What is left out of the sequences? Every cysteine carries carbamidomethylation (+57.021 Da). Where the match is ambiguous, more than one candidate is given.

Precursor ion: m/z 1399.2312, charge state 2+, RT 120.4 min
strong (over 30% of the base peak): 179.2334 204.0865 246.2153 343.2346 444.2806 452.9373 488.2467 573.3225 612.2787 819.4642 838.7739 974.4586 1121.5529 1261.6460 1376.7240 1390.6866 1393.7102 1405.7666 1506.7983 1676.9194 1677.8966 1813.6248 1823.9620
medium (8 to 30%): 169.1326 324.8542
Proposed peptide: FKPS(fo)YVHSFGLTPNYIVFVETPVK 25%; FKPSYVHS(fo)FGLTPNYIVFVETPVK 5%
The peaks do not settle the modification site.
Precursor neutral mass: 2796.448 Da
Assigned peaks under the best match:
y3 343.2346
y4 444.2806
b4 488.2467
y5 573.3225
internal-PS(fo)YVH 612.2787
y7 819.4642
b8 974.4586
b9 1121.5529
y22 2+ 1261.6460
y12 1405.7666
y13 1506.7983
y15 1676.9194
y16 1823.9620

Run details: Source organism: Homo sapiens. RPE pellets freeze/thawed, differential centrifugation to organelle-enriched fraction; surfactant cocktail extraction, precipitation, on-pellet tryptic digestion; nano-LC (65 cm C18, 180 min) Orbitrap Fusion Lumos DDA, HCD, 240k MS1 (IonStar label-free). Enzymatic digestion was performed using trypsin. Data were collected on Orbitrap Fusion Lumos.